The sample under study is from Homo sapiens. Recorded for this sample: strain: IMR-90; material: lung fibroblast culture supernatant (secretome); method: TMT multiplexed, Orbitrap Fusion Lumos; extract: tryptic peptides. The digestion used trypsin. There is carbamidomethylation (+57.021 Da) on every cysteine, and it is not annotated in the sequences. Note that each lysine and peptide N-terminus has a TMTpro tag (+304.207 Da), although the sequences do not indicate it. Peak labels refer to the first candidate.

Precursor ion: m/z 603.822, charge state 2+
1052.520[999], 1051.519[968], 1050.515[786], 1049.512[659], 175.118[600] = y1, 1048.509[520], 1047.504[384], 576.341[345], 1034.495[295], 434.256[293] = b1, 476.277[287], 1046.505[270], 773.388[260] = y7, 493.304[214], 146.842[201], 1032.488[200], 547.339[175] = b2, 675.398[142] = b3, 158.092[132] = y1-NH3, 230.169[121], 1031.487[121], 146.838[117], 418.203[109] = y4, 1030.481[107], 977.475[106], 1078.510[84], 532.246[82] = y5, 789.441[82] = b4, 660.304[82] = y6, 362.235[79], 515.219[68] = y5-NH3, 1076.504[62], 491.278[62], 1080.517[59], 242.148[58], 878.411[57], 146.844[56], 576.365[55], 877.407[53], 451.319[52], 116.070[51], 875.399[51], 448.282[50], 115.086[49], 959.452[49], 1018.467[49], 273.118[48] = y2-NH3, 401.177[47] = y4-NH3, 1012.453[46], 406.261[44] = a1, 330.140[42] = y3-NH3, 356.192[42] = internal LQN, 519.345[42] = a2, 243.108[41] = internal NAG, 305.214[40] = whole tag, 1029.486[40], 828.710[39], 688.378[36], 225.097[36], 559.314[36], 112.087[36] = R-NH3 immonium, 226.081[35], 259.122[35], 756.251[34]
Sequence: ELQNAGDR [0.99]
Monoisotopic mass: 1205.6325 Da | Share of listed intensity explained: 23% | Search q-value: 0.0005 | Source protein: Plectin (PLEC, Q15149) | Protein positions: 811-818